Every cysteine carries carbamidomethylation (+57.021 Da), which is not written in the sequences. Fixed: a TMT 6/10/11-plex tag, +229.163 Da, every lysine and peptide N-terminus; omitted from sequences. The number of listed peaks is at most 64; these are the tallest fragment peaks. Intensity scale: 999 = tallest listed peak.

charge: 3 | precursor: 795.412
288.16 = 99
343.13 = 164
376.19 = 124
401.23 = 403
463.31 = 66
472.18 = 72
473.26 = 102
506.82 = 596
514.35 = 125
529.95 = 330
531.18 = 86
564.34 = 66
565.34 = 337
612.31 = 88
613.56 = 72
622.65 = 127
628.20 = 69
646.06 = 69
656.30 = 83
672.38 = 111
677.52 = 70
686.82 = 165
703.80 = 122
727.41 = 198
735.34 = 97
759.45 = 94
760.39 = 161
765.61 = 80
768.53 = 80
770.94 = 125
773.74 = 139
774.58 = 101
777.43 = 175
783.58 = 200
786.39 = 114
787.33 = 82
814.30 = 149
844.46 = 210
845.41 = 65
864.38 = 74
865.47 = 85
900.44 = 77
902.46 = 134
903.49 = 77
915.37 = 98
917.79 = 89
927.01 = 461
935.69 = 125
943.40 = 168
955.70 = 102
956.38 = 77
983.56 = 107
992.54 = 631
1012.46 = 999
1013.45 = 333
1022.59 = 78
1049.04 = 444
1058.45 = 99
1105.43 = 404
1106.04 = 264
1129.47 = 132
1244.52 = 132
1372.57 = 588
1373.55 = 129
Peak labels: 288.16 -> y2+ +LR; 401.23 -> y3+ +L; 514.35 -> y4+ +I; 672.38 -> y6+ +SA; 844.46 -> y8+ +GD; 915.37 -> y9+ +A; 1012.46 -> y10+ +P; 506.82 -> y10++; 628.20 -> y12++ +DQ; 343.13 -> b1+ +L; 656.30 -> b4+ +PTD; 727.41 -> b5+ +A; 814.30 -> b6+ +S; 943.40 -> b7+ +E; 472.18 -> b7++; 1058.45 -> b8+ +D; 529.95 -> b8++; 1129.47 -> b9+ +A; 565.34 -> b9++; 1244.52 -> b10+ +D; 622.65 -> b10++; 1372.57 -> b11+ +Q; 686.82 -> b11++; 735.34 -> b12++ +P; 770.94 -> b13++ +A; 900.44 -> b16++ +GDS; 992.54 -> b18++ +AI; 1049.04 -> b19++ +L; 1105.43 -> b20++ +L; 927.01 -> b17-H2O++; 983.56 -> b18-H2O++; 845.41 -> y8+ isotope; 1013.45 -> y10+ isotope; 1373.55 -> b11+ isotope
Putative peptide: LPTDASEDADQPAGDSAILLR (prob. 99%)
Modifications: only the fixed ones
Share of listed intensity explained: 72%
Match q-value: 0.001
From protein: Coiled-coil domain-containing protein 22 (CCDC22, O60826)
Location: 108-128
Organism: Homo sapiens

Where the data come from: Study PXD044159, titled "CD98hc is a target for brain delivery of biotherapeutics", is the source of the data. The sample is from Homo sapiens. Digestion of the proteins employed trypsin. Instrument used: Orbitrap Fusion. Fragmentation used: CID. Fragment m/z values are accurate only to about 0.5.